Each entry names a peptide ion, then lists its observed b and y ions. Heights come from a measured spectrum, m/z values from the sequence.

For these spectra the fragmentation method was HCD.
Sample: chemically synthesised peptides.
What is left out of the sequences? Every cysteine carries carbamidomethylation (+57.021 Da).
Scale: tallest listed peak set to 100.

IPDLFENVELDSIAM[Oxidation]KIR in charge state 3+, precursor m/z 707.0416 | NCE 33
[175.119, 34] "y1"
[211.144, 18] "b2"
[288.203, 17] "y2"
[317.689, 18] "y5²⁺"
[326.171, 97] "b3"
[374.231, 6] "y6²⁺"
[416.298, 21] "y3"
[417.747, 32] "y7²⁺"
[439.255, 13] "b4"
[475.260, 19] "y8²⁺"
[531.802, 16] "y9²⁺"
[563.333, 29] "y4"
[586.324, 10] "b5"
[596.324, 28] "y10²⁺"
[634.370, 100] "y5"
[645.858, 17] "y11²⁺"
[702.879, 34] "y12²⁺"
[715.366, 20] "b6"
[747.455, 28] "y6"
[767.401, 56] "y13²⁺"
[829.409, 47] "b7"
[834.487, 62] "y7"
[840.935, 74] "y14²⁺"
[897.477, 41] "y15²⁺"
[928.477, 31] "b8"
[949.514, 88] "y8"
[954.990, 56] "y16²⁺"
[1003.517, 43] "y17²⁺"
[1057.520, 40] "b9"
[1062.598, 61] "y9"
[1170.604, 6] "b10"
[1191.640, 58] "y10"
[1285.631, 4] "b11"
[1290.709, 10] "y11"
[1404.752, 9] "y12"
[1533.794, 6] "y13"

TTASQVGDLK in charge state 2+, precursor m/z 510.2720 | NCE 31
[147.113, 6] "y1"
[203.103, 33] "b2"
[260.197, 23] "y2"
[274.140, 2] "b3"
[361.172, 2] "b4"
[373.706, 2] "y7²⁺"
[375.224, 6] "y3"
[432.245, 18] "y4"
[459.748, 2] "y9²⁺"
[489.230, 1] "b5"
[531.314, 20] "y5"
[659.372, 10] "y6"
[746.404, 51] "y7"
[817.441, 100] "y8"
[918.489, 9] "y9"

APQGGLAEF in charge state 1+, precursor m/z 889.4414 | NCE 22
[169.097, 2] "b2"
[295.129, 2] "y2"
[297.156, 8] "b3"
[354.177, 7] "b4"
[366.166, 2] "y3"
[411.199, 9] "b5"
[479.250, 1] "y4"
[524.283, 54] "b6"
[536.271, 1] "y5"
[593.293, 10] "y6"
[595.320, 66] "b7"
[721.352, 18] "y7"
[724.362, 100] "b8"
[818.404, 15] "y8"

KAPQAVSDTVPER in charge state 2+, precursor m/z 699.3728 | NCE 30
[175.119, 5] "y1"
[200.139, 3] "b2"
[401.214, 11] "y3"
[500.283, 2] "y4"
[551.280, 2] "y10²⁺"
[595.356, 3] "b6"
[599.807, 100] "y11²⁺"
[601.330, 12] "y5"
[635.325, 9] "y12²⁺"
[716.357, 5] "y6"
[797.415, 3] "b8"
[803.389, 23] "y7"
[902.458, 15] "y8"
[973.495, 25] "y9"
[997.531, 3] "b10"
[1101.553, 5] "y10"
[1198.606, 15] "y11"
[1269.643, 6] "y12"

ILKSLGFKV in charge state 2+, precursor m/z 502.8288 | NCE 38
[118.086, 13] "y1"
[227.175, 24] "b2"
[246.181, 80] "y2"
[355.270, 3] "b3"
[389.745, 14] "y7²⁺"
[393.250, 17] "y3"
[442.302, 15] "b4"
[446.287, 16] "y8²⁺"
[450.271, 40] "y4"
[555.386, 3] "b5"
[563.355, 27] "y5"
[612.408, 7] "b6"
[650.387, 86] "y6"
[759.476, 7] "b7"
[778.482, 100] "y7"
[891.566, 37] "y8"

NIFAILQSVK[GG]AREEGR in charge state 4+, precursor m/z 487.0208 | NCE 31
[228.134, 14] "b2"
[232.140, 5] "y2"
[359.186, 3] "y6²⁺"
[361.183, 3] "y3"
[375.203, 6] "b3"
[425.225, 2] "y10³⁺"
[446.240, 13] "b4"
[462.920, 5] "y11³⁺"
[480.254, 20] "y7²⁺"
[500.614, 3] "y12³⁺"
[529.789, 20] "y8²⁺"
[559.324, 7] "b5"
[573.305, 100] "y9²⁺"
[637.334, 91] "y10²⁺"
[672.408, 2] "b6"
[693.876, 80] "y11²⁺"
[750.418, 41] "y12²⁺"
[785.937, 15] "y13²⁺"

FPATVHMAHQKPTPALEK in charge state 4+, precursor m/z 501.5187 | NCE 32
[147.113, 27] "y1"
[245.128, 15] "b2"
[276.155, 14] "y2"
[279.168, 17] "y5²⁺"
[316.166, 3] "b3"
[327.174, 7] "b6²⁺"
[378.219, 20] "y7²⁺"
[383.552, 2] "y10³⁺"
[389.239, 11] "y3"
[407.231, 1] "y11³⁺"
[416.882, 2] "b11³⁺"
[417.213, 4] "b4"
[428.213, 6] "b8²⁺"
[442.266, 5] "y8²⁺"
[450.911, 4] "y12³⁺"
[482.915, 2] "b13³⁺"
[496.598, 15] "y13³⁺"
[496.742, 3] "b9²⁺"
[516.282, 4] "b5"
[529.621, 9] "y14³⁺"
[538.945, 1] "b15³⁺"
[557.329, 79] "y5"
[560.771, 2] "b10²⁺"
[563.303, 24] "y15³⁺"
[574.825, 17] "y10²⁺"
[576.640, 3] "b16³⁺"
[586.982, 63] "y16³⁺"
[610.343, 19] "y11²⁺"
[619.333, 75] "y17³⁺"
[624.819, 2] "b11²⁺"
[653.341, 5] "b6"
[658.377, 11] "y6"
[675.864, 24] "y12²⁺"
[723.869, 2] "b13²⁺"
[744.393, 45] "y13²⁺"
[755.430, 100] "y7"
[793.927, 13] "y14²⁺"
[807.914, 3] "b15²⁺"
[844.451, 26] "y15²⁺"
[864.456, 2] "b16²⁺"
[879.970, 15] "y16²⁺"
[883.525, 12] "y8"
[992.477, 2] "b9"
[1011.583, 4] "y9"
[1148.642, 3] "y10"
[1219.679, 2] "y11"
[1350.720, 1] "y12"

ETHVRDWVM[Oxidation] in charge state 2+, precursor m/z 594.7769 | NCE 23
[166.053, 47] "y1"
[231.098, 8] "b2"
[265.122, 12] "y2"
[368.156, 17] "b3"
[451.201, 4] "y3"
[462.720, 14] "b7²⁺"
[467.225, 10] "b4"
[479.732, 100] "y7²⁺"
[512.254, 39] "b8²⁺"
[566.228, 1] "y4"
[623.326, 6] "b5"
[722.329, 18] "y5"
[738.353, 8] "b6"
[821.397, 18] "y6"
[924.432, 13] "b7"
[958.456, 14] "y7"
[1023.501, 38] "b8"

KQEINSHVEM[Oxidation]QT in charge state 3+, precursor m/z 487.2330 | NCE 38
[120.066, 100] "y1"
[248.124, 2] "y2"
[257.161, 17] "b2"
[386.203, 28] "b3"
[419.214, 97] "b7²⁺"
[468.749, 35] "b8²⁺"
[499.287, 15] "b4"
[533.270, 78] "b9²⁺"
[606.788, 10] "b10²⁺"
[613.330, 8] "b5"
[700.362, 30] "b6"
[837.421, 27] "b7"
[936.490, 5] "b8"
[1065.532, 2] "b9"